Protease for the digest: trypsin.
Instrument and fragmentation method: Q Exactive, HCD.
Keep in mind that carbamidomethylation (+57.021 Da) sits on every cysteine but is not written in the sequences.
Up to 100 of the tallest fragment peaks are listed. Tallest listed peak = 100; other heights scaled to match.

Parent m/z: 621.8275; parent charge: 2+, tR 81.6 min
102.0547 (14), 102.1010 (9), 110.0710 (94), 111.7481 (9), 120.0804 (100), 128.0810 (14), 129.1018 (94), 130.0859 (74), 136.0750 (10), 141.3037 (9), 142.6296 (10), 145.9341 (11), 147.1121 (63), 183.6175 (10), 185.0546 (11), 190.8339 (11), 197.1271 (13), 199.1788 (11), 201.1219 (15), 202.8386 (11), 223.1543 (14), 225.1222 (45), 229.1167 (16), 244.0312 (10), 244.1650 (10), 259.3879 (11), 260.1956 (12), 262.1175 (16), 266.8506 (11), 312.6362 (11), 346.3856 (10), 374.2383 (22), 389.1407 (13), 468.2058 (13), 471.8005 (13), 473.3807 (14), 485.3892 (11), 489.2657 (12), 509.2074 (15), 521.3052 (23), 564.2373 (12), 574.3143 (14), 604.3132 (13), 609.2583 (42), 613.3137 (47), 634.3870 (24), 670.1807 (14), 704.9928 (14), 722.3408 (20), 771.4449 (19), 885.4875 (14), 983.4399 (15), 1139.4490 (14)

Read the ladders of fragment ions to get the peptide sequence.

Precursor record: m/z 621.8275 | charge 2+ | neutral mass 1241.640 Da.

y series, read from the C-terminus, starting from water plus a proton (19.018):
y1 147.1121: +128.0943 = K
y2 260.1956: +113.0835 = L/I
y3 374.2383: +114.0427 = N
y4 521.3052: +147.0669 = F
y5 634.3870: +113.0818 = L/I
y6 771.4449: +137.0579 = H
y7 885.4875: +114.0426 = N
From the last y ion to the whole peptide (MH+): 357.16 = a stretch that the mass alone does not identify

b series, N-terminal end first, starting from the mass of a proton (1.007):
b(n) 609.2583: +608.2510 = a stretch that the mass alone does not identify
b(n) 722.3408: +113.0825 = L/I

Together the steps give (357.16 Da)NHLFNLK, with each open stretch written as its mass. L is written for L/I.

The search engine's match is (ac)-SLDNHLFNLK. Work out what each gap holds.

- (ac)-SLD: calculated 357.154, observed 357.16
Total: 1241.640 Da calculated, 1241.640 Da from the precursor.

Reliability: very high, 99%
Assignments:
* 102.0547 = a1+
* 110.0710 = immonium H
* 120.0804 = immonium F
* 129.1018 = y1-H2O+
* 130.0859 = y1-NH3+
* 147.1121 = y1+
* 201.1219 = internal LD-CO
* 225.1222 = b2-H2O+
* 229.1167 = internal LD
* 260.1956 = y2+
* 262.1175 = internal FN
* 374.2383 = y3+
* 521.3052 = y4+
* 609.2583 = b5+
* 613.3137 = parent-NH3++
* 634.3870 = y5+
* 722.3408 = b6+
* 771.4449 = y6+
* 885.4875 = y7+